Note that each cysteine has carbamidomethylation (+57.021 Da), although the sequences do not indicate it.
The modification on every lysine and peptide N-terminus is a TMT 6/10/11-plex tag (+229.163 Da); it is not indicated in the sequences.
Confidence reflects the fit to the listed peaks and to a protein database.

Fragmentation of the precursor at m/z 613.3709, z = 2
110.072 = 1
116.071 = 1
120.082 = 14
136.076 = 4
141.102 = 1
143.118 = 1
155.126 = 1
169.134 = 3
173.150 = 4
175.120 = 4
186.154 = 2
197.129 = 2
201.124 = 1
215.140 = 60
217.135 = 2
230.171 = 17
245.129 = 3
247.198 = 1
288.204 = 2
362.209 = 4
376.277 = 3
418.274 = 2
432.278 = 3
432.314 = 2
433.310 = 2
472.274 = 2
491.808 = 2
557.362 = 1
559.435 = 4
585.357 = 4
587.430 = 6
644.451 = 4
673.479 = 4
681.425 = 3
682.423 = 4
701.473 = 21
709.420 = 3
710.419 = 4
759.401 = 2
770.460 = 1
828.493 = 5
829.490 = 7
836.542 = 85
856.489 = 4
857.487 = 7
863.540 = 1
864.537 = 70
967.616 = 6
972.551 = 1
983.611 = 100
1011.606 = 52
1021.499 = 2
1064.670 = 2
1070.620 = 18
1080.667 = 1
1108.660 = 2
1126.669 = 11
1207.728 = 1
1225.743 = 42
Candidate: KGGYFPV
Assignment confidence: very strong
PTMs: only the fixed ones
Chemical formula: C54[13C]8H94N10[15N]2O13
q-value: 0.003
Observed mass: 1224.727 Da
Cleavage: one end was not made by the enzyme
Residues the ladder does not order: none
Fragment matches: 215.140 = y2 +PV | 362.209 = y3 +F | 587.430 = b1 +K | 644.451 = b2 +G | 701.473 = b3 +G | 864.537 = b4 +Y | 1011.606 = b5 +F | 1108.660 = b6 +P | 197.129 = y2-H2O | 559.435 = a1 | 673.479 = a3 | 836.542 = a4 | 983.611 = a5 | 1080.667 = a6 | 1225.743 = p | 120.082 = immonium F | 136.076 = immonium Y | 230.171 = tag ion

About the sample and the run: Source organism: Cupriavidus necator H16. The digesting enzyme was trypsin. The measurements were made on Q Exactive. Fragment peaks have been charge-reduced to 1+ wherever their charge could be determined.